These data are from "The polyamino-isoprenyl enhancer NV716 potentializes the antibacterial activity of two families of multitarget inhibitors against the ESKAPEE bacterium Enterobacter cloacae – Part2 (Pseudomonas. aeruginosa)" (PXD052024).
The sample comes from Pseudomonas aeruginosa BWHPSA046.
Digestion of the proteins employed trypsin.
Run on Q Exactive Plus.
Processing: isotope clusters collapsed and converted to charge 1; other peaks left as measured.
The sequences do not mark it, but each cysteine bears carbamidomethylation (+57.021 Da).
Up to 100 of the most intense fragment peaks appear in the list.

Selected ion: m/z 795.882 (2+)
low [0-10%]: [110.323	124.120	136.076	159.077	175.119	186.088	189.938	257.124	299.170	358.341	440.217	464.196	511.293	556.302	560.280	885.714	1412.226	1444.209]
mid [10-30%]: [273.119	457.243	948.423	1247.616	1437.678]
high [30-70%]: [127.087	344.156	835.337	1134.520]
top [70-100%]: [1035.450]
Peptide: SANALVSLGQADCER [0.99]
PTMs: only the fixed ones
Chemical formula: C63H107N21O25S
Theoretical neutral mass: 1589.7468 Da
Explained intensity: 75%
Cleavages seen: 9 of 14
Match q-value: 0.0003
Order not fixed by the main ion series: S1-A2, G9-D12, C13-E14
Ion assignments: 175.119: y1, 464.196: y3, 835.337: y7, 948.423: y8, 1035.450: y9, 1134.520: y10, 1247.616: y11, 159.077: b2, 273.119: b3, 344.156: b4, 457.243: b5, 556.302: b6, 440.217: b5-NH3, 186.088: internal-AN, 257.124: internal-ANA, 299.170: internal-NAL